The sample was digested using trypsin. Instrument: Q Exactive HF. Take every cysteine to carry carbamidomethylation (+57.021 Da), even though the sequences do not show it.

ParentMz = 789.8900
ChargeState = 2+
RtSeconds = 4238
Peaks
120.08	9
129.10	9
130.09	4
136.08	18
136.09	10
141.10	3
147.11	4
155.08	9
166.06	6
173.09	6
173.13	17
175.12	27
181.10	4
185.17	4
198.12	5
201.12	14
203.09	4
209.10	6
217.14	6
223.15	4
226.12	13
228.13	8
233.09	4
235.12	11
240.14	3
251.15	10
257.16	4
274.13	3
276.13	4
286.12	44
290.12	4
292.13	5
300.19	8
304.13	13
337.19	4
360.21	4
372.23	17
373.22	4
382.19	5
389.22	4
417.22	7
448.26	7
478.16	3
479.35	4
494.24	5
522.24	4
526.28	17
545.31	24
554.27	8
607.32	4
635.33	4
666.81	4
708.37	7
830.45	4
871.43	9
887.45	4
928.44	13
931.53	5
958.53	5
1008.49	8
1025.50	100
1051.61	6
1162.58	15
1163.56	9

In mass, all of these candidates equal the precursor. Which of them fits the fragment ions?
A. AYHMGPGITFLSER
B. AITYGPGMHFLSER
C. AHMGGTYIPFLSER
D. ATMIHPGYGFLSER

Answer D: ATMIHPGYGFLSER.

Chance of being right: 99%
Fragment matches:
175.12: y1+
708.37: y6+
1025.50: y9+
1162.58: y10+
173.09: b2+
304.13: b3+
417.22: b4+
554.27: b5+
871.43: b8+
928.44: b9+
1008.49: y9-NH3+
155.08: b2-H2O+
286.12: b3-H2O+
276.13: a3+
389.22: a4+
526.28: a5+
173.13: int(LS-CO)
201.12: int(LS)
223.15: int(IH-CO)
233.09: int(TM)
235.12: int(HP)
251.15: int(IH)
522.24: int(PGYGF)
120.08: immonium F
136.08: immonium Y